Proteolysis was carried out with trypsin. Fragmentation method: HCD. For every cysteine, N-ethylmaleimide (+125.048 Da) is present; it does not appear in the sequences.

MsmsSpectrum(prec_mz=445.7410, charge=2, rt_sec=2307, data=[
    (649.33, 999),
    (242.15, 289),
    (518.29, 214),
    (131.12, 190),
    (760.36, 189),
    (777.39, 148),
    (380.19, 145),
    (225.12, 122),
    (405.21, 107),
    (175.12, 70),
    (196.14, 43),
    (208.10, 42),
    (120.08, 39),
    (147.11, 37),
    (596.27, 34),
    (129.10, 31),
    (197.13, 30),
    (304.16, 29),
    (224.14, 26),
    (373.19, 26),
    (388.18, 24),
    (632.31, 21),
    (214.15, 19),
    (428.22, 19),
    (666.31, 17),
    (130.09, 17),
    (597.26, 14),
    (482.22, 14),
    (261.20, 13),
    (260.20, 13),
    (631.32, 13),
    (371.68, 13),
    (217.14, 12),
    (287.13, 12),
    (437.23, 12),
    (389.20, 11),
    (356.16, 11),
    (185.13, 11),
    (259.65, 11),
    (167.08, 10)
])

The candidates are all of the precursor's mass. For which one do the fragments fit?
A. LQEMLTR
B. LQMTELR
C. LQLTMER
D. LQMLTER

Choice D, LQMLTER.

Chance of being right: 99%
Fragment assignments: 175.12 = y1 | 214.15 = a2 | 224.14 = b2-H2O | 225.12 = b2-NH3 | 242.15 = b2 | 259.65 = y4²⁺ | 287.13 = y2-NH3 | 304.16 = y2 | 356.16 = b3-NH3 | 373.19 = b3 | 380.19 = y6-H2O²⁺ | 388.18 = y3-NH3 | 389.20 = y6²⁺ | 405.21 = y3 | 437.23 = precursor-NH3²⁺ | 518.29 = y4 | 631.32 = y5-H2O | 632.31 = y5-NH3 | 649.33 = y5 | 760.36 = y6-NH3 | 777.39 = y6